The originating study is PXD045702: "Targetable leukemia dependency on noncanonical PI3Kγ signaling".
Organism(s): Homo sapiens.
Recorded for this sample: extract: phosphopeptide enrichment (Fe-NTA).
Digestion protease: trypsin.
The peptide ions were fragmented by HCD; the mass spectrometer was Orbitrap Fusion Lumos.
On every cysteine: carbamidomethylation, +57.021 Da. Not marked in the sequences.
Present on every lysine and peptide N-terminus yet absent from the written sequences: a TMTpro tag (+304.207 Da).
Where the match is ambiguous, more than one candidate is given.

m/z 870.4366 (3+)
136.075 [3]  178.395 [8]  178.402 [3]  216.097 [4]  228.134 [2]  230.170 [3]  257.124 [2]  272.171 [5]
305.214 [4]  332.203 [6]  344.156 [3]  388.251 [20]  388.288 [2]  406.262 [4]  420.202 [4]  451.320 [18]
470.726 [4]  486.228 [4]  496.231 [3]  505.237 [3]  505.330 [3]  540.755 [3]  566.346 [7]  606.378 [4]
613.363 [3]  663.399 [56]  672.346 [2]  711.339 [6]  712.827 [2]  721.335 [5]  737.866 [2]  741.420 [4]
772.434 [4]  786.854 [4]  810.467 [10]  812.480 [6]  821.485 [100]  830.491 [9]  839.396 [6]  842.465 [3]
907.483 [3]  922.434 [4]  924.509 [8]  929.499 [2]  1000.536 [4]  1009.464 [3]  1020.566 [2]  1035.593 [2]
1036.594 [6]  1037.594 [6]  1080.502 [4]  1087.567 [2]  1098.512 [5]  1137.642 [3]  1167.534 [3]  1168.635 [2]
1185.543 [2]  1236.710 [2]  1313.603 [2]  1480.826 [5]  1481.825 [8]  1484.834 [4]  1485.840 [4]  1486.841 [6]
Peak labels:
mz,ion
663.40,y3
451.32,y1
810.47,y4
924.51,y5
566.35,y2
711.34,b3
839.40,b4
1037.59,y6
332.20,y3++
1098.51,b7
1080.50,b7-H2O
486.23,b1
216.10,int SQ
1000.54,b7-H3PO4
305.21,intact tag
922.43,b5-H2O
741.42,b4-H3PO4
344.16,int SQQ
907.48,y5-NH3
1167.53,b8-H2O
842.47,b5-H3PO4
613.36,b3-H3PO4
1009.46,b6-H2O
1168.64,y7
257.12,int QQ
1313.60,b9
1020.57,y6-NH3
929.50,b6-H3PO4
1087.57,b8-H3PO4
228.13,int LN
1185.54,b8
Top hit: T(+79.97)PQQTSASQQMLNFPDK
Conf.: secure
Alternatives: -
Elemental formula: C97[13C]14H180N25[15N]4O38PS; Theoretical neutral mass: 2608.2853 Da; Mass error: +1.0 ppm; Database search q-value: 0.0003; Observed mass: 2608.288 Da; Stretches of unproven order: P2-Q3, T5-A7